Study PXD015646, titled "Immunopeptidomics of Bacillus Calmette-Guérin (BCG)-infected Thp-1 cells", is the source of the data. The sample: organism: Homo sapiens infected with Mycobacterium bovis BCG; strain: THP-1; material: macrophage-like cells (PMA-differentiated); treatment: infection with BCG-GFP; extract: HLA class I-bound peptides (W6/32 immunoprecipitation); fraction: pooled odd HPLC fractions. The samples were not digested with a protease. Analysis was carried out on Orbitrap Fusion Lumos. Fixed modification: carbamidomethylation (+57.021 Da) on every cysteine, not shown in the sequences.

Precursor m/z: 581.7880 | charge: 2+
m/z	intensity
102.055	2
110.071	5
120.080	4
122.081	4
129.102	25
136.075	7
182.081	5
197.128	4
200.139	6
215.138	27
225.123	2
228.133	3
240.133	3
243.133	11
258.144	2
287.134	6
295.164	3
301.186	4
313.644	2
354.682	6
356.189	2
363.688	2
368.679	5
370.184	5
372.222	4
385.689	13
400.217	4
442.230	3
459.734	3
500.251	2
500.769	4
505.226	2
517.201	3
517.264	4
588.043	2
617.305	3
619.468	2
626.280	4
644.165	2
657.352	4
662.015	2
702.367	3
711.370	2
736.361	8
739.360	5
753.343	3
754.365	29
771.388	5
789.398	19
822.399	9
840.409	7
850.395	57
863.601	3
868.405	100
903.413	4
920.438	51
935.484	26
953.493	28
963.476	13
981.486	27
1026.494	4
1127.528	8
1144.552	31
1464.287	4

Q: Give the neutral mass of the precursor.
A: 1161.561 Da, from (m/z − 1.00728) × 2.

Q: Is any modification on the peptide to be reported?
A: No.

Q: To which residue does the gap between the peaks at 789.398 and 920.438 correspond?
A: Gap: 131.040 | Match: methionine (M) | Residue mass: 131.040

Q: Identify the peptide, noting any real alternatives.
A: ELMSRHNIY
Match probability: 99%

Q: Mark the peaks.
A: y1 at 182.081, y2 at 295.164, y5 at 702.367, y6 at 789.398, y7 at 920.438, y8(2+) at 517.264, b2 at 243.133, b5 at 617.305, b6 at 754.365, b7 at 868.405, b8 at 981.486, y6-H2O at 771.388, y7-NH3 at 903.413, b2-H2O at 225.123, b6-H2O(2+) at 368.679, b7-H2O at 850.395, b8-H2O at 963.476, a1 at 102.055, a2 at 215.138, a7 at 840.409, a8 at 953.493, int(NI-CO) at 200.139, int(NI) at 228.133, H immonium at 110.071, Y immonium at 136.075

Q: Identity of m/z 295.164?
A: The peak at m/z 295.164 is y2: the last 2 residues (IY), charge 1+.